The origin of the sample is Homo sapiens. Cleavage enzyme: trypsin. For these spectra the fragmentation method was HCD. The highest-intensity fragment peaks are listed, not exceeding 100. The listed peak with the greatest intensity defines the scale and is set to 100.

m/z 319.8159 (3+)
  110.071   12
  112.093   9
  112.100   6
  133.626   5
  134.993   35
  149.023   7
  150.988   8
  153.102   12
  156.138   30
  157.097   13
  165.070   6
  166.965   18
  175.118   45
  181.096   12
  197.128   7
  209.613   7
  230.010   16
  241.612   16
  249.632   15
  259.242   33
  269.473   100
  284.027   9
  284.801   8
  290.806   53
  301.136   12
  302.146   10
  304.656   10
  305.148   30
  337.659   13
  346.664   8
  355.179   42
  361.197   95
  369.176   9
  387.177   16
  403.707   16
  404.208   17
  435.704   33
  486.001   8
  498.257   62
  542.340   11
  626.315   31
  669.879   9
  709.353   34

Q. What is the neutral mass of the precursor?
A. Neutral mass = 3 × (m/z − 1.00728) = 956.426 Da.

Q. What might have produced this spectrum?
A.
- SPM[+15.9949]QHWR (prob. 99%)

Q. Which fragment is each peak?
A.
m/z 110.071: imm(H)
m/z 157.097: a2
m/z 175.118: y1
m/z 249.632: y3²⁺
m/z 290.806: y6³⁺
m/z 305.148: y4-NH3²⁺
m/z 355.179: y5-CH4SO²⁺
m/z 361.197: y2
m/z 387.177: y5²⁺
m/z 403.707: y6-CH4SO²⁺
m/z 435.704: y6²⁺
m/z 498.257: y3
m/z 626.315: y4
m/z 709.353: y5-CH4SO